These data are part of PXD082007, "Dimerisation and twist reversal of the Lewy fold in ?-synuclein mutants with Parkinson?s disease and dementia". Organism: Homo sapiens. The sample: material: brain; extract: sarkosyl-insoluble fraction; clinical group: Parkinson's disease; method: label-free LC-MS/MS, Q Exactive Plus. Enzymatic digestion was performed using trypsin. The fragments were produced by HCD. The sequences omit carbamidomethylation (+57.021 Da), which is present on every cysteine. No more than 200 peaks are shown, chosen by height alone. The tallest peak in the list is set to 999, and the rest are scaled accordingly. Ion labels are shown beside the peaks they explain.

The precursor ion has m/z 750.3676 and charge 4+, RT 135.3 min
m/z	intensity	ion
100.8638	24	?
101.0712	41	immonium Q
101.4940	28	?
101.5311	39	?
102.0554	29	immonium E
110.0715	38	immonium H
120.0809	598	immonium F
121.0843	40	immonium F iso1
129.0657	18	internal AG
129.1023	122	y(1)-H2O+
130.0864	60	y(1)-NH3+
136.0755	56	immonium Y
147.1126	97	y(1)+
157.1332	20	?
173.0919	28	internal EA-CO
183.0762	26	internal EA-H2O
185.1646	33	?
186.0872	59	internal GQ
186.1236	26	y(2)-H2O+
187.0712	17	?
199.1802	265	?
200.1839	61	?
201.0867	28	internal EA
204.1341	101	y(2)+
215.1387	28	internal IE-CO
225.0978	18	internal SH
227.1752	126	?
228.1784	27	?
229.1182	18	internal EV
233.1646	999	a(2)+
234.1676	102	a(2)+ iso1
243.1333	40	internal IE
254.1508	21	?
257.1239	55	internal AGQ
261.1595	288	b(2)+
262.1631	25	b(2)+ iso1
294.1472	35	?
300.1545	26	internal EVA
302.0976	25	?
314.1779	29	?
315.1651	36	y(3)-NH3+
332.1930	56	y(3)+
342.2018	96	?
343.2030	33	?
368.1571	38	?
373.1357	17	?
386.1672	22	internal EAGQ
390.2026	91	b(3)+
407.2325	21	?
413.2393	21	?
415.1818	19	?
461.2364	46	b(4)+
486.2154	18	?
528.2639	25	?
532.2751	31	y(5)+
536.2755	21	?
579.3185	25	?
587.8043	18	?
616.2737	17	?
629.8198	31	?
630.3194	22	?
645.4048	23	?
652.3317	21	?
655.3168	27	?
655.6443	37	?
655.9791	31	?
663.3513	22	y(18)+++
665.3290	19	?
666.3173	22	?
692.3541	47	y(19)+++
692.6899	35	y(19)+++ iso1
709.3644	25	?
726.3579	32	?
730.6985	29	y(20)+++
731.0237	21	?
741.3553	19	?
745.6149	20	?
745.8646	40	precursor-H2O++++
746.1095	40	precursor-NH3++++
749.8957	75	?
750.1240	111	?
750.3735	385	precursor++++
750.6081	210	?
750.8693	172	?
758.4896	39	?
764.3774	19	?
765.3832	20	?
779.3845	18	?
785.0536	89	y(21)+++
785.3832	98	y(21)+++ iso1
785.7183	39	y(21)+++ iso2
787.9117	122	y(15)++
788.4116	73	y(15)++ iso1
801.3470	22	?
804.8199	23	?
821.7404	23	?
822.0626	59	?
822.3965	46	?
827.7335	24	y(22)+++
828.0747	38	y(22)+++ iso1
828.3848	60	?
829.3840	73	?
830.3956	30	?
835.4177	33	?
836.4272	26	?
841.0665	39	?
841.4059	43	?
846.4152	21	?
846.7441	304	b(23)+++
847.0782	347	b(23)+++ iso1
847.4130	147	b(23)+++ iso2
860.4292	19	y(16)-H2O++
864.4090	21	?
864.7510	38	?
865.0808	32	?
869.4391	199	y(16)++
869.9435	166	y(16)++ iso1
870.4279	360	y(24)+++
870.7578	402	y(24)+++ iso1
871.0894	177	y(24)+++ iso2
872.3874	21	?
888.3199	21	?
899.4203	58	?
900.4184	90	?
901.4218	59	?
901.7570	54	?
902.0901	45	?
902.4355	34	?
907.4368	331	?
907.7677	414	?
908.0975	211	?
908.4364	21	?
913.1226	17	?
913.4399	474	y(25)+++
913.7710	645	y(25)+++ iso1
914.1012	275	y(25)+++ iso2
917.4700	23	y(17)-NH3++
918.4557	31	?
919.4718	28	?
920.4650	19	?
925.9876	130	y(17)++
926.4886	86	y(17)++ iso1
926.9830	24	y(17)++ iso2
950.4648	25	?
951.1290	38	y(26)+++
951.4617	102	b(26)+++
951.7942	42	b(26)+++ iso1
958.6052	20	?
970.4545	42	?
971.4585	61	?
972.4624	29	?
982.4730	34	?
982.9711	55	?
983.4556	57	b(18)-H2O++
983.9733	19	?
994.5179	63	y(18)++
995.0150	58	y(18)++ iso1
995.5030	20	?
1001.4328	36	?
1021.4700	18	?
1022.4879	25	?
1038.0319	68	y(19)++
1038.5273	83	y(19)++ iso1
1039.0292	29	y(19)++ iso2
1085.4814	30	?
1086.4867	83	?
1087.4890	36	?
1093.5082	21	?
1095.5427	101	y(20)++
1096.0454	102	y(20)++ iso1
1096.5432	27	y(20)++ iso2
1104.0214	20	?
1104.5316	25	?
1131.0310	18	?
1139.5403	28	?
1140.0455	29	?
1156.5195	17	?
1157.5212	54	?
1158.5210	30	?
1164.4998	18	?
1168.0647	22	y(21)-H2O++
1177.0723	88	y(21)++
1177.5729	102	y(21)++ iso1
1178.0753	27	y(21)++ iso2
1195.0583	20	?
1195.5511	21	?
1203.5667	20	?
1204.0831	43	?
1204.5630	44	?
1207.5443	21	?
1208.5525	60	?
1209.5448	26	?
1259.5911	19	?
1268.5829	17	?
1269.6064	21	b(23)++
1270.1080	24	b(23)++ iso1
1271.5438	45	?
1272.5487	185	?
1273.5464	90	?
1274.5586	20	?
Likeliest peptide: FIEAGQYN[Deamidated]SHLYGTSVQSVREVAEQGK (0.98)
Molecular formula: C131H200N36O45
Mass error: -1.8 ppm
Matched intensity: 62%
Backbone bonds with an ion: 17 of 26
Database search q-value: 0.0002
Observed mass: 2997.441 Da
Order taken from the database: G13-V22